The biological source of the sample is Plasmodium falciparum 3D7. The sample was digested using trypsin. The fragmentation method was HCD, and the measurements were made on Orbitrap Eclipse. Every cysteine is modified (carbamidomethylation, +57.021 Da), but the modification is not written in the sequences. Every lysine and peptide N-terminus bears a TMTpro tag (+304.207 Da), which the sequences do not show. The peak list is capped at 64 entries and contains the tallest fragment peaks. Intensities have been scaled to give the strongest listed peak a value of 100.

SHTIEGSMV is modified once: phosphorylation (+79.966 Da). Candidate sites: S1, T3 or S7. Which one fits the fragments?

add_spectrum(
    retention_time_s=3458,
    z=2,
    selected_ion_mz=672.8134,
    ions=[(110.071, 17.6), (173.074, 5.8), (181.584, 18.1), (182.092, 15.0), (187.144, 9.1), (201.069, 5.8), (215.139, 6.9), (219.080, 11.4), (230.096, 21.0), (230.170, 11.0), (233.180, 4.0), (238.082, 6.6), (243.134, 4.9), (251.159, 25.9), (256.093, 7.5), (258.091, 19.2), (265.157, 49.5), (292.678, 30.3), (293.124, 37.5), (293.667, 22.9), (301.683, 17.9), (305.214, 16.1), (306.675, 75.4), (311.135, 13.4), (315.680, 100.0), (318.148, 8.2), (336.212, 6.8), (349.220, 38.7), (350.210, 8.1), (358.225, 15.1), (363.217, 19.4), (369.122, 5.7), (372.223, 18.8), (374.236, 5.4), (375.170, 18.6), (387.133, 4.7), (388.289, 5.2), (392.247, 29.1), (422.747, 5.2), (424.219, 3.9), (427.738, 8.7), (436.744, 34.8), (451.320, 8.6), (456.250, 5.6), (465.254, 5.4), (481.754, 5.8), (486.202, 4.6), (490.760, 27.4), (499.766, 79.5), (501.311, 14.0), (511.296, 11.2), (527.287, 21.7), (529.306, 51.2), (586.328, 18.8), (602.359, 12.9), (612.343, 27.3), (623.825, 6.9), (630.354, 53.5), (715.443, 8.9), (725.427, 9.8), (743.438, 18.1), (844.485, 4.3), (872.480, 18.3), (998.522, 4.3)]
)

The position is S7, as in SHTIEGS[Phospho]MV. The ions b(4)++ at 372.223, b(5)++ at 436.744 and b(3) at 630.354 fit S7 and not T3. b(5)++ at 436.744, b(2) at 529.306 and b(3) at 630.354 will fit S7 but will not fit S1.

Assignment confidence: 99%
Ions assigned:
110.071  immonium H
305.214  whole tag
318.148  y(3)-H3PO4
363.217  b(4)-H2O++
372.223  b(4)++
375.170  y(4)-H3PO4
392.247  b(1)
427.738  b(5)-H2O++
436.744  b(5)++
456.250  b(6)-H2O++
465.254  b(6)++
499.766  b(7)-H3PO4++
501.311  a(2)
511.296  b(2)-H2O
529.306  b(2)
602.359  a(3)
612.343  b(3)-H2O
623.825  precursor-H3PO4++
630.354  b(3)
715.443  a(4)
725.427  b(4)-H2O
743.438  b(4)
844.485  a(5)
872.480  b(5)
998.522  b(7)-H3PO4